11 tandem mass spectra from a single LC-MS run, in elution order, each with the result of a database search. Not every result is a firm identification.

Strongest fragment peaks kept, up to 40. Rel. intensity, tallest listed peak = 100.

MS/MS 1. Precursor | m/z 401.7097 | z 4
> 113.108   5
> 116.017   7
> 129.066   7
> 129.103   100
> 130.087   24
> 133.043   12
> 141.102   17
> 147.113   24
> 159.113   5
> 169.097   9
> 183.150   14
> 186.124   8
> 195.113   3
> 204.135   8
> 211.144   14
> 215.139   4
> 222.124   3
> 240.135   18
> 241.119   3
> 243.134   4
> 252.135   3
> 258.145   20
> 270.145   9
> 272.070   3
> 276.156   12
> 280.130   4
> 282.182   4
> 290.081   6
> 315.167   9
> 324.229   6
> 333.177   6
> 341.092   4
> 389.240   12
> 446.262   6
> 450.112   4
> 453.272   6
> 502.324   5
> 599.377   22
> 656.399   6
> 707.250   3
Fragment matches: [(147.113, "y1+"), (276.156, "y2+"), (389.240, "y3+"), (502.324, "y4+"), (599.377, "y5+"), (129.103, "y1-H2O+"), (130.087, "y1-NH3+"), (258.145, "y2-H2O+"), (282.182, "b2-NH3+"), (141.102, "b2-H2O++"), (324.229, "int(PLL)"), (450.112, "int(EC[+57.0215]C[+57.0215])"), (453.272, "int(PLLE)"), (133.043, "immonium C(cam)")]
Ranking: {"[+57.0215]-LKEC[+57.0215]C[+57.0215]EKPLLEK": "35%"}

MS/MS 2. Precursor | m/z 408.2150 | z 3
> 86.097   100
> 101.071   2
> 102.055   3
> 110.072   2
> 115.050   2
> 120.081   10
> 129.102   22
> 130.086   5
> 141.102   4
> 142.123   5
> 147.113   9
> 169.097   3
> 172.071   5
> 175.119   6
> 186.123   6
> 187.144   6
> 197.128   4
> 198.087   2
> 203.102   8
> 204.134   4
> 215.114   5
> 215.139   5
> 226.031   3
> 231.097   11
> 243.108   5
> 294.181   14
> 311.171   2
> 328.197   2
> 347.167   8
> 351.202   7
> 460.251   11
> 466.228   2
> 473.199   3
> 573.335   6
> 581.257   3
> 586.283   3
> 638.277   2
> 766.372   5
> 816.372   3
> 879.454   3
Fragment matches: [(147.113, "y1+"), (294.181, "y2+"), (466.228, "y4+"), (581.257, "y5+"), (766.372, "y6+"), (879.454, "y7+"), (215.139, "b2+"), (129.102, "y1-H2O+"), (130.086, "y1-NH3+"), (197.128, "b2-H2O+"), (187.144, "a2+"), (203.102, "int(TE-CO)"), (231.097, "int(TE)"), (473.199, "int(K[+57.0215]DGD)"), (86.097, "immonium L/I"), (102.055, "immonium E"), (120.081, "immonium F")]
Ranking: {"ITEIK[+57.0215]DGDFK": "40%", "ITEIKD[+57.0215]GDFK": "20%", "ITEIKDGD[+57.0215]FK": "10%"}
Too few site-determining ions to place the modification firmly.

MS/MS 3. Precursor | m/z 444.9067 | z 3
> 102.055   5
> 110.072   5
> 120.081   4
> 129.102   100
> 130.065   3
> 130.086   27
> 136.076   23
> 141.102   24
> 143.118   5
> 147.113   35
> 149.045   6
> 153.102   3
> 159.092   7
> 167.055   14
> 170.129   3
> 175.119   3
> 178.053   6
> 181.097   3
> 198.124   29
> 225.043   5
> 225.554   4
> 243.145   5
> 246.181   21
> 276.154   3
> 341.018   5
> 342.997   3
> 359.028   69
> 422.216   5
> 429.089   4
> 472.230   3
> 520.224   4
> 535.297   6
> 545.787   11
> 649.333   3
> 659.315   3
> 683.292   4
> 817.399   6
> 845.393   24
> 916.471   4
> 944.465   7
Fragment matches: [(147.113, "y1+"), (246.181, "y2+"), (545.787, "y8++"), (243.145, "b2+"), (129.102, "y1-H2O+"), (130.086, "y1-NH3+"), (472.230, "int(WER)"), (102.055, "immonium E"), (120.081, "immonium F"), (159.092, "immonium W")]
Ranking: {"[+57.0215]-GKWERPFEVK": "30%", "GK[+57.0215]WERPFEVK": "10%"}
Too few site-determining ions to place the modification firmly.

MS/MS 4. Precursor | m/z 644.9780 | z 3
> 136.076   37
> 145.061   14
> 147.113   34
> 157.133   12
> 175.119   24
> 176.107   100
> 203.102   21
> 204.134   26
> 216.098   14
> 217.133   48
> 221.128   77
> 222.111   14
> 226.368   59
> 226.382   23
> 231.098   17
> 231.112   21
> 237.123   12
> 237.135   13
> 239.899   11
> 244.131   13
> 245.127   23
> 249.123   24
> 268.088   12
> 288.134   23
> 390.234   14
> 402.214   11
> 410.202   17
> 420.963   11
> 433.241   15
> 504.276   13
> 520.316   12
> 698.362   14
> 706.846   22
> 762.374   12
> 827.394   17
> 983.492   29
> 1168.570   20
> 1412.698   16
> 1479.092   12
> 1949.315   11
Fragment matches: [(147.113, "y1+"), (433.241, "y4+"), (504.276, "y5+"), (698.362, "y6+"), (827.394, "y7+"), (983.492, "y9+"), (1168.570, "y11+"), (1412.698, "y13+"), (706.846, "y13++"), (249.123, "b2+"), (244.131, "y2-NH3+"), (762.374, "y14-NH3++"), (231.112, "b2-H2O+"), (288.134, "b3-H2O+"), (221.128, "a2+")]
Ranking: {"FTGSQPFGQGVEH[+57.0215]ATANK": "75%"}

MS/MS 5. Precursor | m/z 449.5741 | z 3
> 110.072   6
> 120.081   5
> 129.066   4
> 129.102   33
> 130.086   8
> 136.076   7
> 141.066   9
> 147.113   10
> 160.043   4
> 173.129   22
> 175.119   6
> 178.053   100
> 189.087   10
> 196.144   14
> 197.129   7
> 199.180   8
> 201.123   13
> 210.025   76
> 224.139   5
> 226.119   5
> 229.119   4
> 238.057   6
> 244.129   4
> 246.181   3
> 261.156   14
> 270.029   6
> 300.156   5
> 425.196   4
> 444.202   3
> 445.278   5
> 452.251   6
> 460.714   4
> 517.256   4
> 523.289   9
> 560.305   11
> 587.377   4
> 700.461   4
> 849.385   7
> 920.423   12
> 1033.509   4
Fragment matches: [(175.119, "y1+"), (849.385, "y6+"), (425.196, "y6++"), (920.423, "y7+"), (460.714, "y7++"), (1033.509, "y8+"), (517.256, "y8++"), (201.123, "b2+"), (173.129, "a2+"), (110.072, "immonium H"), (136.076, "immonium Y")]
Ranking: {"LSIIATDH[+57.0215]TYR": "60%", "LSIIATD[+57.0215]HTYR": "10%"}
Too few site-determining ions to place the modification firmly.

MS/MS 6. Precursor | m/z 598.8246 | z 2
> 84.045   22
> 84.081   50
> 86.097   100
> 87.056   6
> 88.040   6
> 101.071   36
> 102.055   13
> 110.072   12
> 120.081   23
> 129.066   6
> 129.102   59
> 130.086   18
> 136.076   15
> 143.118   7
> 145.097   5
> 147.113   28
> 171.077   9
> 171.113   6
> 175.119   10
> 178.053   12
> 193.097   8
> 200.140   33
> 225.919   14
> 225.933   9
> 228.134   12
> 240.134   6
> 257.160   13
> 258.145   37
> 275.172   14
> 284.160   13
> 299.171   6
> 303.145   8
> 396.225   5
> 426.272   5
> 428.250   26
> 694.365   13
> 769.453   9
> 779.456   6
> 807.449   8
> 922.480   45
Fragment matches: none made
Ranking: none found

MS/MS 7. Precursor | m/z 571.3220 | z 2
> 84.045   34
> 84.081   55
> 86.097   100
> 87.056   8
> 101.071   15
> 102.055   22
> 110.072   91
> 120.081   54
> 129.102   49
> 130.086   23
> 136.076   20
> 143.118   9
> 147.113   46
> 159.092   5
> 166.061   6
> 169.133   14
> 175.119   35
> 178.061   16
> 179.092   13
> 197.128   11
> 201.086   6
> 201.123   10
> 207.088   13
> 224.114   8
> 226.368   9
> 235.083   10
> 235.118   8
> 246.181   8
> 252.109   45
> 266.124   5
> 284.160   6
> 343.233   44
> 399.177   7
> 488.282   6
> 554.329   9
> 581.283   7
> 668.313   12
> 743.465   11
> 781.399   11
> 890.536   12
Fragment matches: [(147.113, "y1+"), (246.181, "y2+"), (343.233, "y3+"), (743.465, "y7+"), (890.536, "y8+"), (252.109, "b2+"), (399.177, "b3+"), (129.102, "y1-H2O+"), (130.086, "y1-NH3+"), (581.283, "b5-H2O+"), (668.313, "b6-H2O+"), (781.399, "b7-H2O+"), (87.056, "a1+"), (224.114, "a2+"), (169.133, "int(PV-CO)"), (197.128, "int(PV)"), (201.123, "int(SI)"), (84.081, "immonium K-NH3"), (86.097, "immonium L/I"), (110.072, "immonium H"), (120.081, "immonium F")]
Ranking: {"[+57.0215]-GHFSISIPVK": "40%", "GH[+57.0215]FSISIPVK": "30%"}
Too few site-determining ions to place the modification firmly.

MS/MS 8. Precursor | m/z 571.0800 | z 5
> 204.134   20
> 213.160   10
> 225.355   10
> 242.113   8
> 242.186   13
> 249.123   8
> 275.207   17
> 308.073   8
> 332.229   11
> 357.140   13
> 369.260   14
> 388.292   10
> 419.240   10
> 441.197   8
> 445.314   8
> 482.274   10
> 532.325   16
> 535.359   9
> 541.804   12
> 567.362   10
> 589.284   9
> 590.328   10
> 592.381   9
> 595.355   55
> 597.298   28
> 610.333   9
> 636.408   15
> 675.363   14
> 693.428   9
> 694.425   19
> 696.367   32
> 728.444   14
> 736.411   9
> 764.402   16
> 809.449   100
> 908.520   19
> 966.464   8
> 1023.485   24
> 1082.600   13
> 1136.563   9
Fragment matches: [(275.207, "y2+"), (388.292, "y3+"), (535.359, "y4+"), (636.408, "y5+"), (213.160, "b2+"), (369.260, "b3+"), (595.355, "b5+"), (694.425, "b6+"), (809.449, "b7+"), (908.520, "b8+"), (567.362, "a5+"), (242.186, "int(LK)"), (249.123, "int(TF)"), (308.073, "int(M[+15.9949]C[+57.0215])"), (441.197, "int(PEVD)"), (482.274, "int(VRPE)")]
Ranking: {"LVRPEVDVM[+15.9949]C[+57.0215]TAFH[+57.0215]DNEETFLKK": "15%", "LVRPEVDVM[+15.9949]C[+57.0215]TAFHDNEETFLK[+57.0215]K": "5%", "LVRPEVDVM[+15.9949]C[+57.0215]TAFHDNEETFLKK[+57.0215]": "5%"}
Too few site-determining ions to place the modification firmly.

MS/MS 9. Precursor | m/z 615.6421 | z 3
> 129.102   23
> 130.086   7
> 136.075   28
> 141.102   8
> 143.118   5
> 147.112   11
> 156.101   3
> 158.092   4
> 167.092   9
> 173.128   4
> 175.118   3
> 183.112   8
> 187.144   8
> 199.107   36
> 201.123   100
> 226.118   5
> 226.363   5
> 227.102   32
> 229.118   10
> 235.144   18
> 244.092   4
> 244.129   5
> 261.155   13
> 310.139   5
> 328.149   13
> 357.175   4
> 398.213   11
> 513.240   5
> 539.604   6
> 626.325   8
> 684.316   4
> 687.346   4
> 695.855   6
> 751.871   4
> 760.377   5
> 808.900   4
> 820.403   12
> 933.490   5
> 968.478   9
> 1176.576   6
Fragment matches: none made
Ranking: no reliable match

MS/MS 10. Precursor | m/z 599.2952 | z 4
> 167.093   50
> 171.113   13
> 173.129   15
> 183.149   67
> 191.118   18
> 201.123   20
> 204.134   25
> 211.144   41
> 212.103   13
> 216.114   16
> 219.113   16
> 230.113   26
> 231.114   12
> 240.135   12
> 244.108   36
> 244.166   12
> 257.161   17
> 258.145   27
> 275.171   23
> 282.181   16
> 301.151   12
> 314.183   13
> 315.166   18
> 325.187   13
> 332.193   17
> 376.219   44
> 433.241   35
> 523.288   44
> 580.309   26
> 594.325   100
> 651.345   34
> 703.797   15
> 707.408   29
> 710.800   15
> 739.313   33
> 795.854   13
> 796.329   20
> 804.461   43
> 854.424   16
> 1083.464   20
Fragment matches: [(275.171, "y2+"), (376.219, "y3+"), (523.288, "y4+"), (594.325, "y5+"), (707.408, "y6+"), (804.461, "y7+"), (301.151, "b3+"), (796.329, "b7+"), (1083.464, "b10+"), (703.797, "b12++"), (739.313, "b13++"), (795.854, "b14++"), (257.161, "y2-H2O+"), (258.145, "y2-NH3+"), (183.149, "int(LP-CO)"), (191.118, "int(AF-CO)"), (211.144, "int(LP)"), (212.103, "int(TQ-H2O)"), (219.113, "int(AF)"), (230.113, "int(TQ)"), (231.114, "int(MV)"), (282.181, "int(ALP)"), (433.241, "int(LAFT)")]
Ranking: {"KGDTFSC[+57.0215]MVGH[+57.0215]EALPLAFTQK": "50%", "KGDTFSC[+57.0215]MVGHE[+57.0215]ALPLAFTQK": "15%", "KGDTFSC[+57.0215]M[+57.0215]VGHEALPLAFTQK": "5%"}
Too few site-determining ions to place the modification firmly.

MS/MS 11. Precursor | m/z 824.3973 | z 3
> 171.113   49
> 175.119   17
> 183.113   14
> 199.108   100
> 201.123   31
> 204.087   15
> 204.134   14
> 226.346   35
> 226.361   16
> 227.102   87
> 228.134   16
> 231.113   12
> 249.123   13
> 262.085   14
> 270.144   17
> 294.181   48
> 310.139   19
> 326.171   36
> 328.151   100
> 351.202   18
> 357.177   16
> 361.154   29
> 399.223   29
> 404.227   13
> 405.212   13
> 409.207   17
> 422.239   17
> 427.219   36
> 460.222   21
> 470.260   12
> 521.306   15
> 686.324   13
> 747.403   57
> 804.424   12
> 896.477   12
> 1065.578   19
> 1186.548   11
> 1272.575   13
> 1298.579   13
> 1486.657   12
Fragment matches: [(294.181, "y2+"), (422.239, "y3+"), (521.306, "y4+"), (747.403, "y6+"), (1272.575, "y10+"), (686.324, "y11++"), (199.108, "b2+"), (328.151, "b3+"), (427.219, "b4+"), (404.227, "y3-H2O+"), (405.212, "y3-NH3+"), (310.139, "b3-H2O+"), (409.207, "b4-H2O+"), (171.113, "a2+"), (399.223, "a4+"), (183.113, "int(VT-H2O)"), (201.123, "int(VT)"), (227.102, "int(PE)"), (228.134, "int(VQ)"), (262.085, "int(TC[+57.0215])"), (326.171, "int(PEV)"), (357.177, "int(EVQ)"), (361.154, "int(VTC[+57.0215])"), (460.222, "int(VTC[+57.0215]V)")]
Ranking: {"TPEVTC[+57.0215]VVVDVSH[+57.0215]EDPEVQFK": "50%", "TPEVTC[+57.0215]VVVDVSHE[+57.0215]DPEVQFK": "10%", "TPEVTC[+57.0215]VVVDVSHED[+57.0215]PEVQFK": "10%"}
Too few site-determining ions to place the modification firmly.

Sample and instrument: Organism: Homo sapiens. Conditions of this sample: material: Achilles tendon biopsy; clinical group: acute Achilles tendon rupture; method: C18 nanoLC, Q Exactive HF, data-dependent HCD. Digested with trypsin. The peptide ions were fragmented by HCD.